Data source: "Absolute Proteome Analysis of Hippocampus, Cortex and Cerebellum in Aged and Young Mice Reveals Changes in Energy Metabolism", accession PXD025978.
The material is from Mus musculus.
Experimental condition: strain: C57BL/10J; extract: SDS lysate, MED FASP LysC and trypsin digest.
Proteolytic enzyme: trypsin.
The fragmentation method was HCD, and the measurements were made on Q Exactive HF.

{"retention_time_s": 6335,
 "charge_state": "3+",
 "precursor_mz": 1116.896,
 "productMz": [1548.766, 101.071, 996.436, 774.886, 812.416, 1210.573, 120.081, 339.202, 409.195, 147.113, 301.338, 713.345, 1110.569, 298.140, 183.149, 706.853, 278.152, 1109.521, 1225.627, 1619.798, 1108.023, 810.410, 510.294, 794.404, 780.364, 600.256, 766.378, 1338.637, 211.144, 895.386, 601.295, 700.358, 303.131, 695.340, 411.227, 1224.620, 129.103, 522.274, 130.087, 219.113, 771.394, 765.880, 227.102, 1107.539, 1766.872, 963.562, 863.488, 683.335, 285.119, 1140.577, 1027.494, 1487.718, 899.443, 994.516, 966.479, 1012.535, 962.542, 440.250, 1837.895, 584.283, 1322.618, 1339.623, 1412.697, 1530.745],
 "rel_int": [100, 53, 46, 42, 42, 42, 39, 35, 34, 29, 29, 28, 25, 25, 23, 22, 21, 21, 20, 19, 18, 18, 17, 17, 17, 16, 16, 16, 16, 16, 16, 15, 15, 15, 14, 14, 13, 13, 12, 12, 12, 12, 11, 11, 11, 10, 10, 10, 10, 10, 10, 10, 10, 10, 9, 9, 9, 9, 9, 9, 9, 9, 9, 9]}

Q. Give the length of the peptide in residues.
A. Length: 31 residues.

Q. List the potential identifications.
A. SSQPEALVSLTNNAVAFAPLQTLTDEEIMMK
Estimated probability: 0.99

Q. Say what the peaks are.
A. y13 1548.766 | immonium Q 101.071 | y8 996.436 | y13^2 774.886 | b8 812.416 | y10 1210.573 | immonium F 120.081 | internal PLQ 339.202 | y3 409.195 | y1 147.113 | b7 713.345 | internal PEA 298.140 | internal PL-CO 183.149 | y2 278.152 | y9 1109.521 | y22^2 1225.627 | y14 1619.798 | y14^2 810.410 | internal PEALV 510.294 | b8-H2O 794.404 | y6 780.364 | b6 600.256 | y13-NH3^2 766.378 | y11 1338.637 | internal PL 211.144 | y7 895.386 | b3 303.131 | b7-H2O 695.340 | internal PEAL 411.227 | y1-H2O 129.103 | y4 522.274 | y1-NH3 130.087 | internal AF 219.113 | y13-H2O^2 765.880 | internal PE 227.102 | y15 1766.872 | b3-H2O 285.119 | b9 899.443 | b10-H2O 994.516 | b10 1012.535 | internal PLQT 440.250 | y16 1837.895 | b14 1412.697 | y13-H2O 1530.745

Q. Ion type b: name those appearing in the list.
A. b3, b6, b7, b8, b9, b10 and b14.

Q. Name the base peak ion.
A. The peak at m/z 1548.766 is assigned to y13, which represents the last 13 residues (PLQTLTDEEIMMK), charge 1+.